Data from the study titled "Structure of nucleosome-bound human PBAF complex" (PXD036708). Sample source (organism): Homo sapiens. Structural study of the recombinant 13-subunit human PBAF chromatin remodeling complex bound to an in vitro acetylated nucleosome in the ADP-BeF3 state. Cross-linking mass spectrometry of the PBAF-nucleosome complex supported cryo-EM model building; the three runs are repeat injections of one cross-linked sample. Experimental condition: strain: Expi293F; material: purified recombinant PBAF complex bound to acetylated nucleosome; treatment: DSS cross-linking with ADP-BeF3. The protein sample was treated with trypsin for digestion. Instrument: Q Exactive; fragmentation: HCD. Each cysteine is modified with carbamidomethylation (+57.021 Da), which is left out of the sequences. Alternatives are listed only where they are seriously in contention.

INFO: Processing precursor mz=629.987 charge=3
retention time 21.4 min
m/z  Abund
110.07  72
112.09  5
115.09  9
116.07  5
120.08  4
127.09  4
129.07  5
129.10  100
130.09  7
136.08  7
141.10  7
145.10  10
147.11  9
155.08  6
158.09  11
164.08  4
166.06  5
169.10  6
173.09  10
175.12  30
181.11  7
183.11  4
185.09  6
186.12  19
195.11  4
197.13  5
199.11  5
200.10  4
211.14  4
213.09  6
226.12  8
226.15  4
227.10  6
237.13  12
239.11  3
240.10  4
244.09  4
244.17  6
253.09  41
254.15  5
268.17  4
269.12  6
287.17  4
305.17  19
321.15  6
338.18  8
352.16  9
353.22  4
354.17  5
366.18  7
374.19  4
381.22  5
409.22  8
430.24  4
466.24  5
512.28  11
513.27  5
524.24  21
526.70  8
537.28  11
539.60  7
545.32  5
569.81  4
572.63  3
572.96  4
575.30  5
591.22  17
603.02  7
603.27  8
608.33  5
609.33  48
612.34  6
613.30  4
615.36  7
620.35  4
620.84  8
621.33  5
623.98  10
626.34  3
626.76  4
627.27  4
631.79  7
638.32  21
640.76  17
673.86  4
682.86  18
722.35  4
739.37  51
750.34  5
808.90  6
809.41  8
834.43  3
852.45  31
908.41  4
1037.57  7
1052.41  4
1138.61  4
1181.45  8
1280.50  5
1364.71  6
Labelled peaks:
mz,ion
175.12,y(1) +R
338.18,y(2) +Y
466.24,y(3) +Q
537.28,y(4) +A
638.32,y(5) +T
739.37,y(6) +T
852.45,y(7) +L
1037.57,y(9) +GK
1138.61,y(10) +T
569.81,y(10)^2+
1364.71,y(12) +PE
682.86,y(12)^2+
808.90,y(14)^2+ +HD
539.60,y(14)^3+
572.63,y(15)^3+ +V
173.09,b(2) +AT
409.22,b(4) +VH
524.24,b(5) +D
750.34,b(7) +PE
908.41,b(9) +TG
575.30,b(11)^2+ +KL
158.09,y(1)-17
321.15,y(2)-17
722.35,y(6)-17
834.43,y(7)-18
673.86,y(12)-18^2+
155.08,b(2)-18
254.15,b(3)-18
145.10,a(2)
244.17,a(3)
381.22,a(4)
623.98,parent-18^3+
287.17,int. TGK
110.07,Imm-H
112.09,Imm-R-17
136.08,Imm-Y
572.96,y(15)^3+ M+1
Best candidate: ATVHDPETGKLTTAQYR
Probability: 0.99
Modified residues: none | Calculated mass: 1886.9486 Da | Bonds covered: 14 of 16 | Measured neutral mass: 1886.939 Da